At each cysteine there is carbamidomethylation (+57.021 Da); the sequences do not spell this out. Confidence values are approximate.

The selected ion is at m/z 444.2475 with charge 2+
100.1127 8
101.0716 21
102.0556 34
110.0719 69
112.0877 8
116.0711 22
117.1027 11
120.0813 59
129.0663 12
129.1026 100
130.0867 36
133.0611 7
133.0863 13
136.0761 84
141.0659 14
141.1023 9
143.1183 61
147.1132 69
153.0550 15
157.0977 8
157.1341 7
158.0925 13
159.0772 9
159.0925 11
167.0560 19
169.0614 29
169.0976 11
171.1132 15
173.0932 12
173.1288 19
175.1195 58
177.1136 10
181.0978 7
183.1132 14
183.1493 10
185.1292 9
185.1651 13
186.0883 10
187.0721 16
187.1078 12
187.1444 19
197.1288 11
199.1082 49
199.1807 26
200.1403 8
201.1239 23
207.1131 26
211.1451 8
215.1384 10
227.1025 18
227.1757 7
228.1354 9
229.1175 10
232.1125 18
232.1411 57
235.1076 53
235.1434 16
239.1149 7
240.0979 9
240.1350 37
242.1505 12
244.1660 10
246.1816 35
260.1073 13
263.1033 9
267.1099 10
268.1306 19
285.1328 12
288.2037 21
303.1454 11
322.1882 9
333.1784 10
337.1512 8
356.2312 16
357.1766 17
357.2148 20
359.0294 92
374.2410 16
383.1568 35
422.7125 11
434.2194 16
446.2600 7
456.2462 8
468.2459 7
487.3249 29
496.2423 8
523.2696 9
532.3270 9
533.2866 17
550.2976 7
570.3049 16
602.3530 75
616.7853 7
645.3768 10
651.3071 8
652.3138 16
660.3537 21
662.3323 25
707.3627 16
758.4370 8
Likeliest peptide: EGVDLQVK (probable, 90%)
Modified residues: none
Explained intensity: 29%
Bonds covered: 7 of 7
Matched peaks:
101.0716: Q immonium
102.0556: a(1)
129.1026: y(1)-H2O
130.0867: y(1)-NH3
147.1132: y(1)
159.0772: a(2)
169.0614: b(2)-H2O
187.0721: b(2)
244.1660: y(4)(2+)
246.1816: y(2)
268.1306: b(3)-H2O
356.2312: y(3)-H2O
357.1766: internal DLQ
357.2148: y(3)-NH3
374.2410: y(3)
383.1568: b(4)-H2O
456.2462: internal VDLQ
487.3249: y(4)
496.2423: b(5)-H2O
602.3530: y(5)
758.4370: y(7)

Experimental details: Cleaved with trypsin. Fragmentation by HCD; spectra measured on Q Exactive.